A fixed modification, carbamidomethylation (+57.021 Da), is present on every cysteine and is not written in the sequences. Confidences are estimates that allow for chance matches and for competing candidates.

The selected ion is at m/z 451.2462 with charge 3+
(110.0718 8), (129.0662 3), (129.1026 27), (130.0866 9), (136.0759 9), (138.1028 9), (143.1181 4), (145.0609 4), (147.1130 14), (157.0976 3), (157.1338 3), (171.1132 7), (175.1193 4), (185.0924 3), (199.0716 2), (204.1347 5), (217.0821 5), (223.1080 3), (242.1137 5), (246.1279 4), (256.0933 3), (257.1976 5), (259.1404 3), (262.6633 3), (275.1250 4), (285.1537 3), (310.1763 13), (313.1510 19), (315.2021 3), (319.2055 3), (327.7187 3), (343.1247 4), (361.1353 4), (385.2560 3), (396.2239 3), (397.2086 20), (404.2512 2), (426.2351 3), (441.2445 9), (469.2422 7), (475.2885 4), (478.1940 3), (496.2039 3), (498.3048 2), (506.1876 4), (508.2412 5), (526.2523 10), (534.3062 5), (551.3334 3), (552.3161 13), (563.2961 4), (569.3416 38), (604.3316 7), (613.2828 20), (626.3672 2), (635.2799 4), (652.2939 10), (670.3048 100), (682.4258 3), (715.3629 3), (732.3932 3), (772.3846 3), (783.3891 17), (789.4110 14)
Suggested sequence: KKPSGALGSESYK
Posterior probability: 99%
Elemental formula: C59H98N16O20
Calculated monoisotopic mass: 1350.7143 Da
Backbone bonds with an ion: 9 of 12
Protein match: Histone-lysine N-methyltransferase EHMT1 (EHMT1, Q9H9B1)
Protein positions: 450-462
Protein's organism: Homo sapiens
Neutral mass: 1350.717 Da
Residues the ladder does not order: P3-G5
Explained peaks:
| m/z | ion |
|---|---|
| 147.11 | y1 |
| 310.18 | y2 |
| 397.21 | y3 |
| 526.25 | y4 |
| 613.28 | y5 |
| 670.30 | y6 |
| 783.39 | y7 |
| 257.20 | b2 |
| 129.10 | b2(2+) |
| 498.30 | b5 |
| 569.34 | b6 |
| 682.43 | b7 |
| 130.09 | y1-NH3 |
| 508.24 | y4-H2O |
| 652.29 | y6-H2O |
| 551.33 | b6-H2O |
| 552.32 | b6-NH3 |
| 129.07 | int. GA |
| 143.12 | int. LG-CO |
| 145.06 | int. SG |
| 157.10 | int. PS-CO |
| 171.11 | int. LG |
| 185.09 | int. PS |
| 199.07 | int. SE-H2O |
| 217.08 | int. SE |
| 242.11 | int. PSG |
| 313.15 | int. PSGA |
| 361.14 | int. GSES |
| 426.24 | int. PSGAL |
| 136.08 | imm(Y) |

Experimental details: Taxon: Homo sapiens. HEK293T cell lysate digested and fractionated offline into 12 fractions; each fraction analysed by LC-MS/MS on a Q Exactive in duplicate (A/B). Conditions of this sample: strain: HEK293T; material: cells; method: Q Exactive, data-dependent MS/MS. The digestion used trypsin. Fragmentation type: HCD.